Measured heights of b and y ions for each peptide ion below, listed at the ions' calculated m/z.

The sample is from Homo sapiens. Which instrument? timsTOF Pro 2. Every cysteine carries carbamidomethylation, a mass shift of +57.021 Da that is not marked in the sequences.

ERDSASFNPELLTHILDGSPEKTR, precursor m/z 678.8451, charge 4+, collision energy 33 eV
567.247:27 b10^2+
646.279:40 b6
677.360:89 y12^2+
680.331:100 b12^2+
733.902:28 y13^2+
793.348:47 b7
889.437:12 y8
903.491:51 y16^2+
907.390:22 b8
1252.664:25 y11
1353.712:16 y12

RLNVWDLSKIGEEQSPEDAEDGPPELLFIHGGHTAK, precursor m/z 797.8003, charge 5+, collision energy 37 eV
319.198:42 y3
354.183:34 y7^2+
384.235:46 b3
456.257:27 y4
483.304:55 b4
484.259:47 y9^2+
513.278:41 y5
540.801:48 y10^2+
570.299:57 y6
597.343:23 y11^2+
613.356:30 b10^2+
661.864:56 y12^2+
669.383:49 b5
707.358:41 y7
710.391:27 y13^2+
758.917:29 y14^2+
770.910:12 b13^2+
784.410:22 b6
787.428:23 y15^2+
820.442:47 y8
834.939:22 b14^2+
844.941:48 y16^2+
878.455:28 b15^2+
897.494:100 b7
909.463:12 y17^2+
944.981:34 y18^2+
967.511:76 y9
984.526:33 b8
991.503:14 b17^2+
1002.495:53 y19^2+
1049.016:49 b18^2+
1067.016:25 y20^2+
1080.595:10 y10
1084.535:11 b19^2+
1115.542:14 y21^2+
1193.679:26 y11
1225.705:10 b10
1282.727:10 b11
1332.133:41 b24^2+
1419.774:27 y13

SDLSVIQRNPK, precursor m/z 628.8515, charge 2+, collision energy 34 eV
316.150:21 b3
358.208:18 y3
403.182:93 b4
502.251:56 b5
514.310:48 y4
615.335:56 b6
642.368:64 y5
755.452:100 y6
854.521:9 y7
899.495:28 b8
941.553:33 y8
1013.537:50 b9

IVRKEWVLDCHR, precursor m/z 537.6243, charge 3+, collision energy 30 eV
294.121:32 y4^2+
312.178:6 y2
313.703:11 b5^2+
350.663:13 y5^2+
400.198:12 y6^2+
406.742:35 b6^2+
456.277:36 b7^2+
472.209:100 y3
497.356:28 b4
587.235:55 y4
626.398:33 b5
700.320:73 y5
749.391:24 y11^2+
799.388:10 y6
812.478:13 b6
911.546:14 b7
985.467:19 y7
1242.605:5 y9

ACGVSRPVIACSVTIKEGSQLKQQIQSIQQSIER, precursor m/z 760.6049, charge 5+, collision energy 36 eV
289.096:22 b3
304.162:10 y2
388.165:20 b4
414.213:45 b8^2+
417.246:42 y3
470.755:100 b9^2+
504.278:29 y4
506.274:56 b10^2+
631.298:29 b6
632.336:40 y5
679.339:38 b13^2+
729.863:23 b14^2+
760.395:21 y6
793.436:21 y13^2+
827.419:10 b8
849.979:50 y14^2+
873.479:30 y7
940.503:20 b9
943.485:85 b18^2+
957.524:23 y16^2+
960.511:41 y8
1011.540:50 b10
1050.556:42 y18^2+
1088.569:40 y9
1107.572:43 b21^2+
1114.603:13 y19^2+
1171.145:33 y20^2+
1201.654:11 y10
1221.669:29 y21^2+
1299.678:55 b24^2+
1314.719:69 y23^2+
1329.712:10 y11
1357.672:29 b13
1457.771:22 y12

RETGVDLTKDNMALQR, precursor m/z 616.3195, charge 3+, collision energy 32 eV
286.151:9 b2
303.178:9 y2
329.661:23 b6^2+
387.199:17 b3
416.262:25 y3
436.727:16 b8^2+
444.220:35 b4
487.299:59 y4
488.256:14 y8^2+
538.779:26 y9^2+
543.289:39 b5
558.288:38 b10^2+
595.322:47 y10^2+
615.310:13 b11^2+
618.339:49 y5
658.315:100 b6
732.382:53 y6
771.400:30 b7
845.925:14 y15^2+
847.409:53 y7
872.447:38 b8
975.504:27 y8
1000.542:4 b9
1076.552:16 y9
1115.569:4 b10

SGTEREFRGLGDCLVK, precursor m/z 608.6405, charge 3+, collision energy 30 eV
375.151:16 b4
482.236:76 b8^2+
519.296:15 y4
531.252:100 b5
567.289:32 b10^2+
582.813:65 y10^2+
634.323:76 y5
653.313:17 b12^2+
660.295:53 b6
691.344:17 y6
725.385:57 y12^2+
733.328:71 b13^2+
789.870:71 b14^2+
840.430:44 y14^2+
861.450:75 y8

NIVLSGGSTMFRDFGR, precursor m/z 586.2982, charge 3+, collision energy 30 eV
228.134:37 b2
327.203:21 b3
379.209:57 y3
494.236:9 y4
558.766:39 y9^2+
587.277:39 y10^2+
615.788:100 y11^2+
659.304:48 y12^2+
715.846:27 y13^2+
765.380:78 y14^2+
928.446:21 y7
1317.600:10 y12

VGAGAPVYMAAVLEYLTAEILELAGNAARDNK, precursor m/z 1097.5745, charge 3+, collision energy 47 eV
261.156:16 y2
285.156:33 b4
356.193:93 b5
376.183:20 y3
453.246:44 b6
515.275:26 y10^2+
532.284:8 y4
552.314:100 b7
603.321:18 y5
636.339:54 y12^2+
674.358:18 y6
715.377:51 b8
757.402:9 y14^2+
845.422:18 y8
846.418:22 b9
916.460:8 y9
917.455:8 b10
981.518:46 y18^2+
988.492:31 b11
1029.544:7 y10
1046.039:26 y19^2+
1087.560:31 b12
1102.582:55 y20^2+
1152.116:36 y21^2+
1158.586:15 y11
1187.634:15 y22^2+
1200.645:16 b13
1223.153:58 y23^2+
1271.670:8 y12
1288.673:34 y24^2+
1370.205:49 y25^2+
1419.739:39 y26^2+
1468.265:61 y27^2+
1503.784:8 y28^2+
1513.797:16 y14
1515.784:16 b30^2+
1532.295:7 y29^2+
1567.813:38 y30^2+
1584.834:18 y15
1685.882:16 y16

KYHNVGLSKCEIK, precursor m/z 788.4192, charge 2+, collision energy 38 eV
260.197:24 y2
292.166:90 b2
389.239:44 y3
429.224:80 b3
543.267:44 b4
549.270:60 y4
642.336:52 b5
677.365:58 y5
699.357:84 b6
764.397:22 y6
812.441:48 b7
934.503:40 y8
1027.568:50 b9
1033.571:48 y9
1147.614:100 y10
1284.673:24 y11
1447.736:20 y12

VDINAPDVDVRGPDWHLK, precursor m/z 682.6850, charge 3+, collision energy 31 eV
328.187:98 b3
513.267:21 b5
554.307:42 y9^2+
767.394:47 y13^2+
802.913:70 y14^2+
852.436:66 y7
859.934:85 y15^2+
973.990:100 y17^2+

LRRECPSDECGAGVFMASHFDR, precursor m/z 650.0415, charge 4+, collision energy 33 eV
426.294:49 b3
432.195:100 y7^2+
437.214:52 y3
505.729:10 y8^2+
507.743:51 b8^2+
555.336:11 b4
572.264:78 b9^2+
574.273:47 y4
661.305:67 y5
680.790:65 b11^2+
716.309:12 b12^2+
732.342:41 y6
744.820:12 b13^2+
812.420:32 b6
863.383:15 y7
933.408:52 b16^2+
968.927:51 b17^2+
1010.451:10 y8
1109.520:80 y9

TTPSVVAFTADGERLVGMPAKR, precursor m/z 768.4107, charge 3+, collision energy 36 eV
203.103:62 b2
300.155:33 b3
436.263:48 y8^2+
514.313:29 y9^2+
578.835:32 y10^2+
585.324:8 b6
602.344:26 y5
607.345:100 y11^2+
656.361:7 b7
659.366:7 y6
664.859:17 y12^2+
700.377:35 y13^2+
750.901:18 y14^2+
758.434:19 y7
824.435:21 y15^2+
859.954:43 y16^2+
909.488:52 y17^2+
959.022:33 y18^2+
1002.538:40 y19^2+
1051.065:76 y20^2+
1213.683:29 y11

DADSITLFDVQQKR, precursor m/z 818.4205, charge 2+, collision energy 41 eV
302.098:100 b3
303.214:13 y2
389.130:94 b4
431.272:27 y3
502.214:50 b5
559.331:10 y4
603.262:45 b6
658.399:25 y5
716.346:23 b7
773.426:74 y6
920.495:34 y7
978.441:43 b9
1033.579:53 y8
1134.627:76 y9
1247.711:60 y10
1334.743:30 y11